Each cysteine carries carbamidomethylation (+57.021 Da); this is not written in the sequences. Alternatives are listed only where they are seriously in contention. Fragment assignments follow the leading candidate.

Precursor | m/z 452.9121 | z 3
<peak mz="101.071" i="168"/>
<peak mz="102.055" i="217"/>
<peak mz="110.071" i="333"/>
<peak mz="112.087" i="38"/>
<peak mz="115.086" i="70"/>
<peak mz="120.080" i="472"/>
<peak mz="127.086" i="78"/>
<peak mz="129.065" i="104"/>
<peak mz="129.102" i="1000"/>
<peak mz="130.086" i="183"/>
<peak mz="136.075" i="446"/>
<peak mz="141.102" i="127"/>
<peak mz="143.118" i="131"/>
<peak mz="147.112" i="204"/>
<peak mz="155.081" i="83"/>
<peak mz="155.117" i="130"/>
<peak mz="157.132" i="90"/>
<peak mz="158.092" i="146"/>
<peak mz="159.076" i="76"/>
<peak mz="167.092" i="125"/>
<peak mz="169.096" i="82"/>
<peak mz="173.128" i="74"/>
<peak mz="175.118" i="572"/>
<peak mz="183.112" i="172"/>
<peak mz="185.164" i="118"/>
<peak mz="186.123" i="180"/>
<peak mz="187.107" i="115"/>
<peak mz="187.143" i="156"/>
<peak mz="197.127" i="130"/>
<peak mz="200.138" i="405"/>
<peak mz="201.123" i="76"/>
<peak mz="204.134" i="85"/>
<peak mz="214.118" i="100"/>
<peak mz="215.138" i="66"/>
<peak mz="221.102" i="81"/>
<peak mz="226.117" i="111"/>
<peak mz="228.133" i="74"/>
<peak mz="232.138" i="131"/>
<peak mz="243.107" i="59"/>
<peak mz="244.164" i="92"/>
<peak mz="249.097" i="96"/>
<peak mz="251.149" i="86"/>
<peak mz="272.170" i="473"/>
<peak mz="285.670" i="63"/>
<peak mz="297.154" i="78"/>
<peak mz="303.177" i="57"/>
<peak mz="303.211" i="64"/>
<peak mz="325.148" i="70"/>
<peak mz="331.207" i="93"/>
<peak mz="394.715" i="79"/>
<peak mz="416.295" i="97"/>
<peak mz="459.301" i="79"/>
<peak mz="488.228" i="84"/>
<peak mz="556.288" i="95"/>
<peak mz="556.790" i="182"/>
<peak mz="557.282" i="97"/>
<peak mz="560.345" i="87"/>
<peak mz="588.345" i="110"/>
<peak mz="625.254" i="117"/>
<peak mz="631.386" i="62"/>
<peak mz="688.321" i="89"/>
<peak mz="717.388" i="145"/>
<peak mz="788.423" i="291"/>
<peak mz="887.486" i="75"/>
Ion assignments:
imm Q	101.07
imm E	102.06
imm R-NH3	112.09
y1-NH3	158.09
y1	175.12
a2	200.14
b2	228.13
y2	232.14
y5-H2O²⁺	285.67
y3	331.21
y7²⁺	394.72
y4	459.30
y10-H2O²⁺	556.29
y10-NH3²⁺	556.79
y5	588.35
y6	717.39
y7	788.42
y8	887.49
Possible identities: {"NLQNVAEEKVGR": 0.99}
PTMs: none; Monoisotopic mass: 1355.7157 Da; Matched intensity: 30%; Bonds covered: 9 of 11; Protein: Ribosomal protein L15 (PHATR_25714, B5Y502); Protein's organism: Phaeodactylum tricornutum; Order taken from the database: N1-L2, Q3-N4

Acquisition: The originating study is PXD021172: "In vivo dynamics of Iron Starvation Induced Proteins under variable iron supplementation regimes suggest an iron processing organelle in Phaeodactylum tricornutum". The origin of the sample is Phaeodactylum tricornutum. Sample conditions: material: cells. The proteins underwent trypsin digestion. The experiment used Q Exactive Plus as its mass spectrometer.